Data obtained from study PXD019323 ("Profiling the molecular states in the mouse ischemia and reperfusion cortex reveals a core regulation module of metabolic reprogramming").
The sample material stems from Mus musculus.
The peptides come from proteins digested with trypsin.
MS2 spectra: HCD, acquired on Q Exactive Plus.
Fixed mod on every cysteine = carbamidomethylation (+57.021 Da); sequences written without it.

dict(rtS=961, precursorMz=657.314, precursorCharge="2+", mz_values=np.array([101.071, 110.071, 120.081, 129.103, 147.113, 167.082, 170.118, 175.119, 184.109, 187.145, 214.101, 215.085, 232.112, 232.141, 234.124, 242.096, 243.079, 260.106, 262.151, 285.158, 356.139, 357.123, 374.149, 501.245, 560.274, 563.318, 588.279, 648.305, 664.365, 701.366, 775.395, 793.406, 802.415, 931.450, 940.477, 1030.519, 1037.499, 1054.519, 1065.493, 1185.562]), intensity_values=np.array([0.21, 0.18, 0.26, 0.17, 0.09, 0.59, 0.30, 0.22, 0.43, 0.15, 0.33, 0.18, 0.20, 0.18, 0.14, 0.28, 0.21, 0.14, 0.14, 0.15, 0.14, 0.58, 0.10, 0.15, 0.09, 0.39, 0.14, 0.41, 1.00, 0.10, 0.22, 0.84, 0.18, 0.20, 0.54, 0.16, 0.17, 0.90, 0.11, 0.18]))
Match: QMNFETSK[hydroxyisobutyryl]SR
Assignment confidence: very likely
Chemical formula: C54H88N16O20S
Neutral mass: 1312.613 Da
Order not shown by the fragments: S7-K8
Ions assigned:
101.071 a1
120.081 F immonium
175.119 y1
232.112 a2
242.096 b2-H2O
243.079 b2-NH3
260.106 b2
262.151 y2
356.139 b3-H2O
357.123 b3-NH3
374.149 b3
563.318 y4
648.305 parent-H2O(2+)
664.365 y5
775.395 y6-H2O
793.406 y6
940.477 y7
1037.499 y8-NH3
1054.519 y8
1185.562 y9